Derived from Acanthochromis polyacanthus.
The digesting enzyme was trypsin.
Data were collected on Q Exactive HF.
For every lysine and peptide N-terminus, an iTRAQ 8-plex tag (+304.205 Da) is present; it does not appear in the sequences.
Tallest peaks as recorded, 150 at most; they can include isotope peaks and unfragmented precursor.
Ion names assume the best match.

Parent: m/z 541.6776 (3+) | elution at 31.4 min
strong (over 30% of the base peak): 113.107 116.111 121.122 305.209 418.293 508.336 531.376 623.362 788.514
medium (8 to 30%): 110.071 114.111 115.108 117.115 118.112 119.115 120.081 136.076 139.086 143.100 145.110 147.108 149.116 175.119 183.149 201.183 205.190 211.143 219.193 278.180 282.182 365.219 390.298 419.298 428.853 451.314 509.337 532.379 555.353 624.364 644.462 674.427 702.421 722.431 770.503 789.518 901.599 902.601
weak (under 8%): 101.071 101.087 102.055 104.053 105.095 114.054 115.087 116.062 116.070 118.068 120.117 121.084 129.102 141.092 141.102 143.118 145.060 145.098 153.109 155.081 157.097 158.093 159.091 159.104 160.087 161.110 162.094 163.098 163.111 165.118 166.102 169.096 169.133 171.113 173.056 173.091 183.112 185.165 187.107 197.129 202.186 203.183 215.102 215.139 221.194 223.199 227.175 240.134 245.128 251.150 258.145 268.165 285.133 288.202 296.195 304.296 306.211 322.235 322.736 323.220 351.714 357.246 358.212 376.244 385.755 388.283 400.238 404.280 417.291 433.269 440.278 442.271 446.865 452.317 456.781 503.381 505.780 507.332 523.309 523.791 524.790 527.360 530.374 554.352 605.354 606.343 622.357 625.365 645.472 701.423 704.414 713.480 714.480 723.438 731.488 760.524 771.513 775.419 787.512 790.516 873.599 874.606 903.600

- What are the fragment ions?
  451.314 (y1 +K); 508.336 (y2 +G); 623.362 (y3 +D); 722.431 (y4 +V); 418.293 (b1 +L); 531.376 (b2 +I); 644.462 (b3 +L); 731.488 (b4 +S); 788.514 (b5 +G); 901.599 (b6 +L); 605.354 (y3-H2O); 606.343 (y3-NH3); 704.414 (y4-H2O); 713.480 (b4-H2O); 770.503 (b5-H2O); 390.298 (a1); 503.381 (a2); 873.599 (a6); 143.118 (internal GL-CO); 145.060 (internal SG); 171.113 (internal GL); 173.056 (internal DG); 187.107 (internal VD-CO); 215.102 (internal VD); 227.175 (internal IL); 240.134 (internal LSG-H2O); 258.145 (internal LSG); 305.209 (intact tag); 113.107 (reporter ion); 114.111 (reporter ion); 115.108 (reporter ion); 116.111 (reporter ion); 117.115 (reporter ion); 118.112 (reporter ion); 119.115 (reporter ion); 120.117 (reporter ion); 121.122 (reporter ion); 306.211 (intact tag M+1); 419.298 (b1 M+1); 452.317 (y1 M+1); 509.337 (y2 M+1); 532.379 (b2 M+1); 624.364 (y3 M+1); 625.365 (y3 M+2); 714.480 (b4-H2O M+1); 723.438 (y4 M+1); 771.513 (b5-H2O M+1); 789.518 (b5 M+1); 790.516 (b5 M+2); 874.606 (a6 M+1); 902.601 (b6 M+1); 903.600 (b6 M+2)

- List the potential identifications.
  LILSGLVDGK
P(correct): 90%
Runners-up: n/a

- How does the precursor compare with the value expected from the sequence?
  Calculated m/z: 541.6815; error: -7.3 ppm.

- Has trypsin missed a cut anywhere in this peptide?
  None.